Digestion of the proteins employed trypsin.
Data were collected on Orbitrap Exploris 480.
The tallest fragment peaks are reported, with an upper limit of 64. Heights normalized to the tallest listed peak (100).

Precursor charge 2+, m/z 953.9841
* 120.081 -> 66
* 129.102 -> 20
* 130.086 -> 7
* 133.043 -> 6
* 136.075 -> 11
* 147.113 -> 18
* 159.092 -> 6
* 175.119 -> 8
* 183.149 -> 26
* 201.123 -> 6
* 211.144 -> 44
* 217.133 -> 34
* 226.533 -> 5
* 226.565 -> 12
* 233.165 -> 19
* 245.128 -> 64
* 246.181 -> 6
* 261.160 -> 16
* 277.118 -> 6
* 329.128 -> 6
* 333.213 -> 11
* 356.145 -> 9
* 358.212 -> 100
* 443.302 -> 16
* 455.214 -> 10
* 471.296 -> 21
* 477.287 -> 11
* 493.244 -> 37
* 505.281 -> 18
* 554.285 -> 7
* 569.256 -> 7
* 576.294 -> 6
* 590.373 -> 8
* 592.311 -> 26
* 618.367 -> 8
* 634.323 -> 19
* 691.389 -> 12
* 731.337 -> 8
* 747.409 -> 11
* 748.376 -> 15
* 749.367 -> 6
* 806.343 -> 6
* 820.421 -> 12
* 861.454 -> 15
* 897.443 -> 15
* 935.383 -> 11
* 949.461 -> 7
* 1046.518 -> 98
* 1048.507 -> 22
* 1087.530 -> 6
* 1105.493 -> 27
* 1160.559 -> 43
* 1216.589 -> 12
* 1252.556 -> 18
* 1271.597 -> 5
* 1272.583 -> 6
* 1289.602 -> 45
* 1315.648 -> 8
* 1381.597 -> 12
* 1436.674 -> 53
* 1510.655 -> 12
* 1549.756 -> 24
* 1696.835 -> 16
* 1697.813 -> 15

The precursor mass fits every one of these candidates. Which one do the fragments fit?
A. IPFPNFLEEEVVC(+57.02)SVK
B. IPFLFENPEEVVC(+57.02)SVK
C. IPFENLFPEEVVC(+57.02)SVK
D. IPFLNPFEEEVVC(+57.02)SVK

Answer: B, IPFLFENPEEVVC(+57.02)SVK.

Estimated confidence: secure
Peak identities: 147.113 = y1, 246.181 = y2, 333.213 = y3, 493.244 = y4, 592.311 = y5, 820.421 = y7, 949.461 = y8, 1046.518 = y9, 1160.559 = y10, 1289.602 = y11, 1436.674 = y12, 1549.756 = y13, 1696.835 = y14, 897.443 = y15 2+, 211.144 = b2, 358.212 = b3, 471.296 = b4, 618.367 = b5, 747.409 = b6, 861.454 = b7, 1216.589 = b10, 1315.648 = b11, 129.102 = y1-H2O, 130.086 = y1-NH3, 1271.597 = y11-H2O, 1272.583 = y11-NH3, 183.149 = a2, 443.302 = a4, 590.373 = a5, 217.133 = PF-CO internal, 233.165 = FL-CO internal, 245.128 = PF internal, 261.160 = FL internal, 277.118 = FE internal, 356.145 = PEE internal, 455.214 = PEEV internal, 505.281 = PFLF internal, 554.285 = PEEVV internal, 634.323 = PFLFE internal, 120.081 = Imm-F, 133.043 = Imm-C(cam)